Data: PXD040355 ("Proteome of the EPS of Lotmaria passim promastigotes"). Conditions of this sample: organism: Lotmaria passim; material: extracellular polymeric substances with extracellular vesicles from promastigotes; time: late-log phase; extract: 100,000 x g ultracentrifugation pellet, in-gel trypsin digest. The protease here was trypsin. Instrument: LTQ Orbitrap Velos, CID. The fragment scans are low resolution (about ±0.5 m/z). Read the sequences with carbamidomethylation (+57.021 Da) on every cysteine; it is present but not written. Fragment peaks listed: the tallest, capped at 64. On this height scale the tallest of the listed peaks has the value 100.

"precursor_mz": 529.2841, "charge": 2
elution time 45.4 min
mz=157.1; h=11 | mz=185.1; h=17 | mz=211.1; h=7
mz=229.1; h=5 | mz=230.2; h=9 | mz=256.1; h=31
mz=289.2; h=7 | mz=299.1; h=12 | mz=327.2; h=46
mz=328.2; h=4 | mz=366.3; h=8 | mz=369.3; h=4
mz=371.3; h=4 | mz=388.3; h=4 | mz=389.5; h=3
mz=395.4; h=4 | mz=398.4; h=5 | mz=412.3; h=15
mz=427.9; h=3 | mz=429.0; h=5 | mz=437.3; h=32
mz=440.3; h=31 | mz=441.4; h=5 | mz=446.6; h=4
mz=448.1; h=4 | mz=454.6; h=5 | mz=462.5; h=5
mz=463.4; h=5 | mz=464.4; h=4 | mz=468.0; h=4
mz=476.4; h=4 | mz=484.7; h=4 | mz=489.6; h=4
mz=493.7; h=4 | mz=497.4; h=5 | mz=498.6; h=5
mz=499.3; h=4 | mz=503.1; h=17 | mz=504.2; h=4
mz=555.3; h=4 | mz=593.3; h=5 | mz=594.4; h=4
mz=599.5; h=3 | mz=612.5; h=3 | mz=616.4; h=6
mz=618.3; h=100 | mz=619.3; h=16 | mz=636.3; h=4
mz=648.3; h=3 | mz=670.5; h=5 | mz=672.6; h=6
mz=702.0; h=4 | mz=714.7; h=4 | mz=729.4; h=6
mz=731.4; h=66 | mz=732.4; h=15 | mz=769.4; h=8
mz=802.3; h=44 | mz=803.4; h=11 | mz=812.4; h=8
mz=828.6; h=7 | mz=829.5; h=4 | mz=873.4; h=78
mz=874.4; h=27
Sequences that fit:
1. AIAAIDDVNR: 99%
Modified residues: none
Theoretical neutral mass: 1056.5564 Da
Mass error: -2.6 ppm
Cleavages seen: 7 of 9
Neutral mass: 1056.554 Da
Fragment annotation: y5+ 618.3; y8+ 873.4; y6+ 731.4; b4+ 327.2; y7+ 802.3; y8++ 437.3; b3+ 256.1; b5+ 440.3; y8+ M+1 874.4; y4+ 503.1; b2+ 185.1; y5+ M+1 619.3; y6+ M+1 732.4; a5+ 412.3; a4+ 299.1; a2+ or y1-H2O+ 157.1; y7+ M+1 803.4; b8+ 769.4; y6++ 366.3; y2+ 289.2; b5+ M+1 441.4; b6+ 555.3; y3+ 388.3; y4+ M+1 504.2